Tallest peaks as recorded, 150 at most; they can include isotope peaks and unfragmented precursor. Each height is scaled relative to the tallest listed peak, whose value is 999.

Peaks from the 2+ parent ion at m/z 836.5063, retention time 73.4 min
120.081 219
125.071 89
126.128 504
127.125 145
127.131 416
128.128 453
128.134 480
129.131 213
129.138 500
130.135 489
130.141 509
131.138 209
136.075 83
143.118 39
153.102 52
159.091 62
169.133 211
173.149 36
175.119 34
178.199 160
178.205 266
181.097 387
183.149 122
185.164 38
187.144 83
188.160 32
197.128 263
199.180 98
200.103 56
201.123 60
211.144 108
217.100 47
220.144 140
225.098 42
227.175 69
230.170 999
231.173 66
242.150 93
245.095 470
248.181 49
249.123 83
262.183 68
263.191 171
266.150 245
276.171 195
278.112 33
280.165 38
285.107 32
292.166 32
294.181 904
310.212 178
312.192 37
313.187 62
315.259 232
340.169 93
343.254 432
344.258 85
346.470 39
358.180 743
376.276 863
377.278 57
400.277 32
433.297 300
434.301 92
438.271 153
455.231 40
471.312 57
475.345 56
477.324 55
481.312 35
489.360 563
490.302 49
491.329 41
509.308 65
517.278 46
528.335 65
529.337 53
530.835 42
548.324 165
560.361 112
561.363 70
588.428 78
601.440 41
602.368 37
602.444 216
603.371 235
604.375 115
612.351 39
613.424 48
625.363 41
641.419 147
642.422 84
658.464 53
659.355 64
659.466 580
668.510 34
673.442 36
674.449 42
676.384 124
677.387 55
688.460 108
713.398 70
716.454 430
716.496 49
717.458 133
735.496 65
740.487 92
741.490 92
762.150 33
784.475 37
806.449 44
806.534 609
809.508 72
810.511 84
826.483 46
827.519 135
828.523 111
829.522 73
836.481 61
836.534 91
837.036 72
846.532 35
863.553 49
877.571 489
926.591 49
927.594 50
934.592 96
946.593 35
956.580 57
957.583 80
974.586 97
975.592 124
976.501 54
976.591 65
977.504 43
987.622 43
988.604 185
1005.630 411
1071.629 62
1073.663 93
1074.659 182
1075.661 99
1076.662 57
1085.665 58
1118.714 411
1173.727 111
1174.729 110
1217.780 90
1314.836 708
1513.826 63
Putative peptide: M(+15.99)PIPVIQAFGILK(+229.16)
Confidence in the match: 95%
Elemental formula: C77[13C]4H135N16[15N]O18S
Precursor error: -0.9 ppm
Explained intensity: 57%
Bond coverage: 11 of 12
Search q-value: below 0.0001
Protein's organism: Mus musculus
Residues the ladder does not order: M1-P2
Fragment annotation: immonium F (120.081) | reporter ion (126.128) | reporter ion (127.125) | reporter ion (127.131) | reporter ion (128.128) | reporter ion (128.134) | reporter ion (129.131) | reporter ion (129.138) | reporter ion (130.135) | reporter ion (130.141) | reporter ion (131.138) | b2-CH4SO (181.097) | a2 (217.100) | tag ion (230.170) | tag ion isotope (231.173) | b2 (245.095) | b3-CH4SO (294.181) | int. IPV (310.212) | int. IQA (313.187) | b3-H2O (340.169) | b3 (358.180) | y1 (376.276) | y1 isotope (377.278) | int. PVIQ (438.271) | b4 (455.231) | y2 (489.360) | b5-CH4SO (490.302) | int. PVIQA (509.308) | y3 (602.444) | y4 (659.466) | y5 (806.534) | y6 (877.571) | y7-NH3 (988.604) | y7 (1005.630) | y8 (1118.714) | y9 (1217.780) | y10 (1314.836)

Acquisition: The analysed material came from Mus musculus. The sample: run type: fraction series; material: liver; genotype: Hlcs floxed; time: 24 h fasted; tmt mix: eGFP-injected control and iCre-injected Hlcs liver knockout; fraction: 24. enzyme=trypsin. Acquisition: HCD on Orbitrap Fusion Lumos.